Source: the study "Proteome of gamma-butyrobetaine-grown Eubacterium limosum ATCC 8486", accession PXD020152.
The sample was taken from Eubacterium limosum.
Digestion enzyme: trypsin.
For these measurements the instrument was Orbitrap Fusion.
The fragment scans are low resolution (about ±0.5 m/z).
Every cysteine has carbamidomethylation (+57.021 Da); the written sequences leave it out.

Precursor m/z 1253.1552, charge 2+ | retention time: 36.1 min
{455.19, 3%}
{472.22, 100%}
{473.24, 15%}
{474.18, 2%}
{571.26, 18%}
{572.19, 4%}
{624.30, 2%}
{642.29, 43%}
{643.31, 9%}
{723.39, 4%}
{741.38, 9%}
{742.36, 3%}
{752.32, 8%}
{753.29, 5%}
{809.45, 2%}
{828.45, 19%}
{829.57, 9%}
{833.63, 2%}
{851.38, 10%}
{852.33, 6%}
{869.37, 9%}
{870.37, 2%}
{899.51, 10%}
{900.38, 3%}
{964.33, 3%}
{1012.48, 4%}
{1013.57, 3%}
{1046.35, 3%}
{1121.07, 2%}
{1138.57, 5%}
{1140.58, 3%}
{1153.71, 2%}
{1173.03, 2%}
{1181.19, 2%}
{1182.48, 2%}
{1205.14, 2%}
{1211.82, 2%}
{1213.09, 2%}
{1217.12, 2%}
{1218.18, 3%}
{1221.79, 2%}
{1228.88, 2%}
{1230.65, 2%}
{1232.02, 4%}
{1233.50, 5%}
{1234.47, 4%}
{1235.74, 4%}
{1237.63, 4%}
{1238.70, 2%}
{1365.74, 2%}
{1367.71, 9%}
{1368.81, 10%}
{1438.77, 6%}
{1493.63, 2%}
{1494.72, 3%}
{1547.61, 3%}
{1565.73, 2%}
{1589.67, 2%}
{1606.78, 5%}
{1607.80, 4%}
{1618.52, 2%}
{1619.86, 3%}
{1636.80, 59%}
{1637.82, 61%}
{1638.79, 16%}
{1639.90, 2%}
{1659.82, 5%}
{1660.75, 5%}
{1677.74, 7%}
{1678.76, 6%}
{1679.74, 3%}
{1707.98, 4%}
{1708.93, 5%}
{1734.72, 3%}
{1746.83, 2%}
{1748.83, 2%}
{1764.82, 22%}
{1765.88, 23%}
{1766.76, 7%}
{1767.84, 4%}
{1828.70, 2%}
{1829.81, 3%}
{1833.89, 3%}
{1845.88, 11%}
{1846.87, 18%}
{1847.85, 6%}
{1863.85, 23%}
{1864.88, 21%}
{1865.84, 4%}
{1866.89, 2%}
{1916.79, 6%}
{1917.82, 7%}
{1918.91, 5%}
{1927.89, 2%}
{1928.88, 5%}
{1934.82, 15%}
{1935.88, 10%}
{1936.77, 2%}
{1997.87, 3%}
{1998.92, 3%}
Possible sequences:
1. VTVDYYGAPTAINQLASVAVPEAR - 99%
Modifications: none; Elemental formula: C112H177N29O36; Theoretical neutral mass: 2504.2911 Da; Share of listed intensity explained: 75%; Cleavages seen: 12 of 23; Observed mass: 2504.296 Da
Fragment matches:
* 472.22 = y4
* 571.26 = y5
* 642.29 = y6
* 828.45 = y8
* 899.51 = y9
* 1012.48 = y10
* 1140.58 = y11
* 1367.71 = y13
* 1438.77 = y14
* 1636.80 = y16
* 1707.98 = y17
* 1927.89 = y19
* 869.37 = b8
* 1138.57 = b11
* 1365.74 = b13
* 1493.63 = b14
* 1606.78 = b15
* 1677.74 = b16
* 1863.85 = b18
* 1934.82 = b19
* 455.19 = y4-17
* 624.30 = y6-18
* 1237.63 = y12-17
* 1619.86 = y16-17
* 851.38 = b8-18
* 1233.50 = b12-18
* 1589.67 = b15-17
* 1659.82 = b16-18
* 1845.88 = b18-18
* 1846.87 = b18-17
* 741.38 = y7 or b6
* 1764.82 = b17 or y18
* 473.24 = y4+i
* 572.19 = y5+i
* 643.31 = y6+i
* 829.57 = y8+i
* 870.37 = b8+i
* 900.38 = y9+i
* 1013.57 = y10+i
* 1234.47 = b12-18+i
* 1238.70 = y12-17+i
* 1607.80 = b15+i
* 1637.82 = y16+i
* 1678.76 = b16+i
* 1708.93 = y17+i
* 1847.85 = b18-17+i
* 1864.88 = b18+i
* 1935.88 = b19+i